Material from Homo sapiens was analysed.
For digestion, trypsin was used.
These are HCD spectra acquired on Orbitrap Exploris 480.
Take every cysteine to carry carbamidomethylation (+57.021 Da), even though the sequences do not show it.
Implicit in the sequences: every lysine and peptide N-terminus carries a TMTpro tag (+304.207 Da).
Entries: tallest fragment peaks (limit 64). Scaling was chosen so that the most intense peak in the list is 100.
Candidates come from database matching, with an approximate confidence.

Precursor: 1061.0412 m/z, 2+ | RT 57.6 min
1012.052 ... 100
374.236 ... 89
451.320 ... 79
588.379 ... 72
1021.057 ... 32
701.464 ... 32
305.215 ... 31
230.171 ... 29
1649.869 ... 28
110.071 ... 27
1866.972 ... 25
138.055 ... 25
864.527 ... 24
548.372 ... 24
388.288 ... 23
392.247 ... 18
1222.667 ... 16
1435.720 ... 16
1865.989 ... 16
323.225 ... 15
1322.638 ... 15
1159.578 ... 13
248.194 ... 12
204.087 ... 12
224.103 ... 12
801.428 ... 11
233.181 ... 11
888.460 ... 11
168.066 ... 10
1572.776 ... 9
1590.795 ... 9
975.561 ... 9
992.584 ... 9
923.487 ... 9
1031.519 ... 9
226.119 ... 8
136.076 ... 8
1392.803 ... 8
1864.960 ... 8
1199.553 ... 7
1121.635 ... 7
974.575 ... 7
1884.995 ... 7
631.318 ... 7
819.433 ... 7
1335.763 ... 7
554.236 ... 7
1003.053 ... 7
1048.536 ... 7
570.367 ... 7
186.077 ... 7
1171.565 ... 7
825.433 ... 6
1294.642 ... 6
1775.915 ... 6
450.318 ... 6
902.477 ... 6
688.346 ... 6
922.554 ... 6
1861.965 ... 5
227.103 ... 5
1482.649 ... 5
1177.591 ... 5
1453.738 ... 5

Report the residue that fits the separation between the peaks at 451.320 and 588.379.
The distance between the peaks is 137.059, which fits the residue mass of histidine (H), 137.059.

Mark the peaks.
451.32,y1
588.38,y2
701.46,y3
864.53,y4
992.58,y5
1121.64,y6
1222.67,y7
1335.76,y8
1649.87,y11
825.43,y11++
570.37,y2-H2O
975.56,y5-NH3
631.32,b3-H3PO4
688.35,b4-H3PO4
801.43,b5-H3PO4
902.48,b6-H3PO4
1031.52,b7-H3PO4
1159.58,b8-H3PO4
1322.64,b9-H3PO4
1435.72,b10-H3PO4
1572.78,b11-H3PO4
1012.05,parent-H3PO4++
110.07,imm H
136.08,imm Y
305.22,cleaved tag

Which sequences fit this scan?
{"S[+79.9663]PCGLTEQYLHK": "almost certain, 99%"}

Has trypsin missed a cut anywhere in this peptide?
There are none.